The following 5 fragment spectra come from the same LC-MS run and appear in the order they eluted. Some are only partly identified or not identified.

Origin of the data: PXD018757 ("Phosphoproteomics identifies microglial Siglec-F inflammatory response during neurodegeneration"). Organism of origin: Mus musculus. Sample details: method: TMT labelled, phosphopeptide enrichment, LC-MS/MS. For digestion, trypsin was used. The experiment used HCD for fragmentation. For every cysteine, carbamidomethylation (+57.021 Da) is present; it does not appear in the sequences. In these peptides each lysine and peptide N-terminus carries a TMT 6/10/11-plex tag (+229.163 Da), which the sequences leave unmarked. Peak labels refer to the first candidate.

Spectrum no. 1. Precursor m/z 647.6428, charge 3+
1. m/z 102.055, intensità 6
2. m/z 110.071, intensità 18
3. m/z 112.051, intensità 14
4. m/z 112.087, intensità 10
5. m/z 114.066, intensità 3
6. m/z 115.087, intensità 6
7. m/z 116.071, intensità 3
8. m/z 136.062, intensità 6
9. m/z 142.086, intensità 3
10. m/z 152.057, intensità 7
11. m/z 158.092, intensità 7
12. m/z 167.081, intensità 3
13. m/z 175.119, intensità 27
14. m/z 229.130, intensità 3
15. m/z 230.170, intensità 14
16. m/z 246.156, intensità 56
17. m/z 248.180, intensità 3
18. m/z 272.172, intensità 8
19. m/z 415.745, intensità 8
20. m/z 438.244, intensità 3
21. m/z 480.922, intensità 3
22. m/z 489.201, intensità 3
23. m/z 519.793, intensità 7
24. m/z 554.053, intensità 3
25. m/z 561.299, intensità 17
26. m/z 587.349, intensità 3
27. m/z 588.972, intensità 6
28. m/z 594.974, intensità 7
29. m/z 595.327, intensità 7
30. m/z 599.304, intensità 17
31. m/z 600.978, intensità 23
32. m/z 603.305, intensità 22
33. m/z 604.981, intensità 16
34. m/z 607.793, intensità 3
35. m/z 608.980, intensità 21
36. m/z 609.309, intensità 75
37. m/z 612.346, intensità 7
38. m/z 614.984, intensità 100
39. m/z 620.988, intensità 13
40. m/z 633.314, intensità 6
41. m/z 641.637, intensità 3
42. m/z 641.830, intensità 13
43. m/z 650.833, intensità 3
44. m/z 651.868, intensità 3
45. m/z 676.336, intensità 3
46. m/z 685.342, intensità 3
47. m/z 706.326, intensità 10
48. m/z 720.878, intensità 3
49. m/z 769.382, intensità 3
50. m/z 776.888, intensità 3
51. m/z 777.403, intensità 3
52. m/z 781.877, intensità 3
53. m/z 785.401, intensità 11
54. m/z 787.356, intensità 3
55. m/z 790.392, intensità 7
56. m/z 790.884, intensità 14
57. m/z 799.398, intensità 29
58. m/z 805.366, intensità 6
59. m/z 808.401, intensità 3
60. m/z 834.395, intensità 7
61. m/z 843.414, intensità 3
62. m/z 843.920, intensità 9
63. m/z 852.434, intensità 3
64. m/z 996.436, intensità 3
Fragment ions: y1 +R = 175.119; y2 +A = 246.156; y5 +SVE = 561.299; y7 +ED = 805.366; y1-NH3 = 158.092; y2-NH3 = 229.130; y7-H2O = 787.356; y11-H3PO4^2 = 607.793; b3-NH3 = 612.346; b7-H3PO4^2 = 519.793; b9-H3PO4^2 = 641.830; b10-H3PO4^2 = 685.342; b12-H3PO4^2 = 799.398; precursor-H3PO4^3 = 614.984; precursor-H2O^3 = 641.637; immonium E = 102.055; immonium R-NH3 = 112.087; whole tag = 230.170
Best candidate: GWRPS(ph)SREDSVEAR
Posterior probability: 55%
Runners-up: GWRPSS(ph)REDSVEAR, probability 45%
The fragments leave the site open.
Source protein: Chromogranin-A (Chga, P26339) | Protein positions: 405-418 | Neutral mass: 1939.907 Da

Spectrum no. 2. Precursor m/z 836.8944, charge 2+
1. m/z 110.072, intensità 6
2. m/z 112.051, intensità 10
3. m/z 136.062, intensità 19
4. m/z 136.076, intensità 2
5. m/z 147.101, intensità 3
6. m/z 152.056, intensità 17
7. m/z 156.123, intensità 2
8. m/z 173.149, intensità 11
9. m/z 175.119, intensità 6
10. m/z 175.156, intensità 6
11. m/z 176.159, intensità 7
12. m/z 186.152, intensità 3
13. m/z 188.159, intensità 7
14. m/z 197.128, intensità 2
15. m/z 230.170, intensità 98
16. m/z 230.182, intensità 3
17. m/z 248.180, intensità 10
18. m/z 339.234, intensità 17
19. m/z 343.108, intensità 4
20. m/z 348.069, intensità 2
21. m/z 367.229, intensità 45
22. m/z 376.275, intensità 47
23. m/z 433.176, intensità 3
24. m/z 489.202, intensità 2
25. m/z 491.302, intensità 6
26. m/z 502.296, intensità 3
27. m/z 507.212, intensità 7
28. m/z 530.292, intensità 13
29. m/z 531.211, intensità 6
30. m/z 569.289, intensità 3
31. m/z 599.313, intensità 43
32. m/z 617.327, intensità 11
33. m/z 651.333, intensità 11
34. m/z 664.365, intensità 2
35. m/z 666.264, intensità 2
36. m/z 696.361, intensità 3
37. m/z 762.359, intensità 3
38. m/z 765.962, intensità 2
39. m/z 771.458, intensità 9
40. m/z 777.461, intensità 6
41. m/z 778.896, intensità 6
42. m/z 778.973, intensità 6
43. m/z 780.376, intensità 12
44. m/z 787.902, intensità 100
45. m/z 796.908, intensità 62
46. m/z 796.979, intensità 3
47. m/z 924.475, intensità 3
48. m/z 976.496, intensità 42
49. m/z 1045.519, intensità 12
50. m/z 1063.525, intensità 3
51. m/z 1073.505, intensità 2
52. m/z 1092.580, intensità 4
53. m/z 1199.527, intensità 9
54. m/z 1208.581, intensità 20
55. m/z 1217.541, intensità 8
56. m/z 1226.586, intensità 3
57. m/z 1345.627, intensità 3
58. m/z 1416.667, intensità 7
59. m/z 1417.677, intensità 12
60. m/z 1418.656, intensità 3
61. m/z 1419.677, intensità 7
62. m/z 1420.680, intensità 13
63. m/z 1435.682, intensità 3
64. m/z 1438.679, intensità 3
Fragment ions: y1 +K = 376.275; y2 +D = 491.302; y3 +C = 651.333; y4 +E = 780.376; y6 +PV = 976.496; b1 +H = 367.229; b2 +Y = 530.292; y4-H2O = 762.359; y7-H3PO4 = 1045.519; y8-H3PO4 = 1208.581; b3-H3PO4 = 599.313; b4-H3PO4 = 696.361; b6-H3PO4 = 924.475; b8-H3PO4 = 1199.527; a1 = 339.234; a2 = 502.296; precursor-H3PO4^2 = 787.902; internal PV = 197.128; immonium H = 110.072; immonium Y = 136.076; whole tag = 230.170
Best candidate: HYS(ph)PVECDK
Posterior probability: 99%
Error: +0.5 ppm | Source protein: Disks large homolog 2 (Dlg2, Q91XM9) | Protein positions: 363-371 | Neutral mass: 1671.774 Da

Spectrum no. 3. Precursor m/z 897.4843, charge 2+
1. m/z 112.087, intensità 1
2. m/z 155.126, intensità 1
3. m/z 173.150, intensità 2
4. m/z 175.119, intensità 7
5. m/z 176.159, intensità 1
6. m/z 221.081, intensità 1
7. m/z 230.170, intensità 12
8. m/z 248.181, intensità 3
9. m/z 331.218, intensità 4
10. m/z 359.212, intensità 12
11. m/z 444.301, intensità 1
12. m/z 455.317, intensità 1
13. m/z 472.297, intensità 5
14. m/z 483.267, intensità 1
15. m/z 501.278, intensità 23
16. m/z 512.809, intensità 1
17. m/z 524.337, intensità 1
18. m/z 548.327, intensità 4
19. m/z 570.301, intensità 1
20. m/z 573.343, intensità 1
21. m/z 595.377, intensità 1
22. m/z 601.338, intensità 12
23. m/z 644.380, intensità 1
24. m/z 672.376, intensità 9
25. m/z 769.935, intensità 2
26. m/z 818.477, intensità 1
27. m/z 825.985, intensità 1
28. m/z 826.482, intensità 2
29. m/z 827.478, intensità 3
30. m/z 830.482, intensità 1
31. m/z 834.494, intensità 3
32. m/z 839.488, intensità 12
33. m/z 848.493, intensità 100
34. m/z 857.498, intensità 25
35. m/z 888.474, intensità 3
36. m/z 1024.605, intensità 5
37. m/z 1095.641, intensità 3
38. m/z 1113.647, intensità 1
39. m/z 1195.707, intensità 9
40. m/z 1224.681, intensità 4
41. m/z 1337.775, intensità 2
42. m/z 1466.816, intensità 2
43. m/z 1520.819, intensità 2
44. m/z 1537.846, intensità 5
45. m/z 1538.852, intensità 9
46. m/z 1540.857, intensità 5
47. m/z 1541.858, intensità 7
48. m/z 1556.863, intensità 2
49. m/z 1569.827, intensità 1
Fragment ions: y1 +R = 175.119; y5 = 501.278; b1 +E = 359.212; b2 +I = 472.297; b3 +E = 601.338; b4 +A = 672.376; y5-H2O = 483.267; y6-H3PO4 = 570.301; y8-H3PO4 = 1024.605; y8-H3PO4^2 = 512.809; y9-H3PO4 = 1095.641; y9-H3PO4^2 = 548.327; y10-H3PO4 = 1224.681; y11-H3PO4 = 1337.775; b7-H3PO4 = 1195.707; a1 = 331.218; a2 = 444.301; a3 = 573.343; a4 = 644.380; precursor-H3PO4^2 = 848.493; precursor-H2O^2 = 888.474; internal PK = 455.317; immonium R-NH3 = 112.087; whole tag = 230.170
Best candidate: EIEAPKS(ph)PGTAR
Posterior probability: 99%
Error: +2.8 ppm | Source protein: Synaptojanin-1 (Synj1, Q8CHC4) | Protein positions: 1154-1165 | Neutral mass: 1792.954 Da

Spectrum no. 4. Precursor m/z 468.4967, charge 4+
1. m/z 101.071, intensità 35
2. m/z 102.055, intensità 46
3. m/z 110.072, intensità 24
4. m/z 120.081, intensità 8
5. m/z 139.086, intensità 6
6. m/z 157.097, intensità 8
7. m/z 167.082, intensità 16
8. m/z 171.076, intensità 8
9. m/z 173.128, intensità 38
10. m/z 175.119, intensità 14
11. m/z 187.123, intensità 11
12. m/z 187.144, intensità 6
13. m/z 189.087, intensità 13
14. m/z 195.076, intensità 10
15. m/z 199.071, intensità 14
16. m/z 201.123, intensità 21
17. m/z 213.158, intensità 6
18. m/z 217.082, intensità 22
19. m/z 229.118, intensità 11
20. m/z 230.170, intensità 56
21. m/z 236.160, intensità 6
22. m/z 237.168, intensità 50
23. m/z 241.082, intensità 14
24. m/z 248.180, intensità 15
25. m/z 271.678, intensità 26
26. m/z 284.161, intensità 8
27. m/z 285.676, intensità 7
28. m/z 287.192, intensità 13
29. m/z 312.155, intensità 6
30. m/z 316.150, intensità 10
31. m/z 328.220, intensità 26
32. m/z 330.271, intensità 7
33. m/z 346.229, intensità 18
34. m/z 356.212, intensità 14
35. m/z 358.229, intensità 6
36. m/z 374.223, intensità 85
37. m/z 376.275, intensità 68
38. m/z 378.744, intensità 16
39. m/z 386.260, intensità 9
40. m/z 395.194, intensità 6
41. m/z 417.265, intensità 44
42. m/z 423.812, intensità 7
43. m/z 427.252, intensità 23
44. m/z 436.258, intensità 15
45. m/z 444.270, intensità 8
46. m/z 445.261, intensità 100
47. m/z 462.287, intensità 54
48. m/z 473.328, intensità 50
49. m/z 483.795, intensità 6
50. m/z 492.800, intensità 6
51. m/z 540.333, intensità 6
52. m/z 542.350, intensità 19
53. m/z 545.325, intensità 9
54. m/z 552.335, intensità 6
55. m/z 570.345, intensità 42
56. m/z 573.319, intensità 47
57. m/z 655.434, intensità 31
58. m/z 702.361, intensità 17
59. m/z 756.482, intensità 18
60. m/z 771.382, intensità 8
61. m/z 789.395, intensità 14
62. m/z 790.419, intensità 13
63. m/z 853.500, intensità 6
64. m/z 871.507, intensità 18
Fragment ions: y1 +K = 376.275; y2 +P = 473.328; y2^2 = 237.168; b1 +G = 287.192; b2 +S = 374.223; b3 +A = 445.261; b4 +Q = 573.319; b5 +E = 702.361; b6 +S = 789.395; y3-H3PO4 = 542.350; y3-H3PO4^2 = 271.678; y3-NH3^2 = 312.155; y4-H3PO4 = 655.434; y4-H3PO4^2 = 328.220; y5-H3PO4 = 756.482; y5-H3PO4^2 = 378.744; y6-H3PO4 = 871.507; y6-H3PO4^2 = 436.258; y7-H3PO4^2 = 492.800; b2-H2O = 356.212; b3-H2O = 427.252; b6-H2O = 771.382; a2 = 346.229; a3 = 417.265; a4 = 545.325; internal SL-CO = 173.128; internal ES-CO = 189.087; internal ES-H2O = 199.071; internal SL = 201.123; internal ES = 217.082; internal LD = 229.118; internal SLD = 316.150; immonium Q = 101.071; immonium E = 102.055; whole tag = 230.170
Best candidate: GSAQESLDTIS(ph)PK
Posterior probability: 99%
Error: +4.6 ppm | Source protein: Microtubule-associated protein 2 (Map2, P20357) | Protein positions: 598-610 | Neutral mass: 1869.958 Da

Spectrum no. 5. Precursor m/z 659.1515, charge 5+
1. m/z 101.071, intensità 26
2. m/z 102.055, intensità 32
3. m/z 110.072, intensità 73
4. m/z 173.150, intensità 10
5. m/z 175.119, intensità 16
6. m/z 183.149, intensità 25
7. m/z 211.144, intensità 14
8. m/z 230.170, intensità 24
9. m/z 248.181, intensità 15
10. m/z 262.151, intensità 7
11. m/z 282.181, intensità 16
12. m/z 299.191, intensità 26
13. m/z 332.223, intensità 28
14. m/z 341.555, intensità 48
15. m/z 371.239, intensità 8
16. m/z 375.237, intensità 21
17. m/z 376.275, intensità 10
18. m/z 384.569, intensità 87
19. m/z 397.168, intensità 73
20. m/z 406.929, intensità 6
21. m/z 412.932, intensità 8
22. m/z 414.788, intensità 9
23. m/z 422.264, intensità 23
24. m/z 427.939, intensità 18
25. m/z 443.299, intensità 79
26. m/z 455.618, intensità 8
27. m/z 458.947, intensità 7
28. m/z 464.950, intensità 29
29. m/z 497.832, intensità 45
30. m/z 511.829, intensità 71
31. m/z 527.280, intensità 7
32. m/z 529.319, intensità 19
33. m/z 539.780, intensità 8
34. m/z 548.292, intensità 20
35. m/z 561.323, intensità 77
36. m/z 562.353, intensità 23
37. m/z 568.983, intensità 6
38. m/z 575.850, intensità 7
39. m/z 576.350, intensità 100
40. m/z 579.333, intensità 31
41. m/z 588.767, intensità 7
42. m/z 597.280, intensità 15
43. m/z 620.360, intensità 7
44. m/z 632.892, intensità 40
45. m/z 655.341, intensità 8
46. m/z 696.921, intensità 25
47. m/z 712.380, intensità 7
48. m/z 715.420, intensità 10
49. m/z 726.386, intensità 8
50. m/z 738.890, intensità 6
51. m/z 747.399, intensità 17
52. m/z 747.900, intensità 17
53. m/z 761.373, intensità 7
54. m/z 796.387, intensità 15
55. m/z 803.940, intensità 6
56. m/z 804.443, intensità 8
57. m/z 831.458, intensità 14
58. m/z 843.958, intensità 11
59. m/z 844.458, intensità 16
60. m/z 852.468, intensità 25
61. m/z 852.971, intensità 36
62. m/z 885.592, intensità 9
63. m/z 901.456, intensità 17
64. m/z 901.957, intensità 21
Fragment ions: y1 +R = 175.119; y2 +S = 262.151; b4^2 = 414.788; b5 +G = 885.592; b5^2 = 443.299; b6^2 +H = 511.829; b6^3 = 341.555; b7^2 +E = 576.350; b7^3 = 384.569; b8^2 +L = 632.892; b8^3 = 422.264; b9^2 +Q = 696.921; b9^3 = 464.950; y10-H3PO4^2 = 597.280; y14-H3PO4^2 = 796.387; y16-H3PO4^2 = 901.456; internal PL-CO = 183.149; internal PL = 211.144; internal PLA = 282.181; immonium Q = 101.071; immonium E = 102.055; immonium H = 110.072; whole tag = 230.170; y16-H3PO4^2+i = 901.957
Best candidate: KVAAGHELQPLAIVDQRPSS(ph)RAS(ph)SR
Posterior probability: 25%
Runners-up: KVAAGHELQPLAIVDQRPS(ph)S(ph)RASSR, probability 25%; KVAAGHELQPLAIVDQRPS(ph)SRAS(ph)SR, probability 20%; KVAAGHELQPLAIVDQRPSS(ph)RASS(ph)R, probability 5%
The fragments leave the site open.
Neutral mass: 3290.721 Da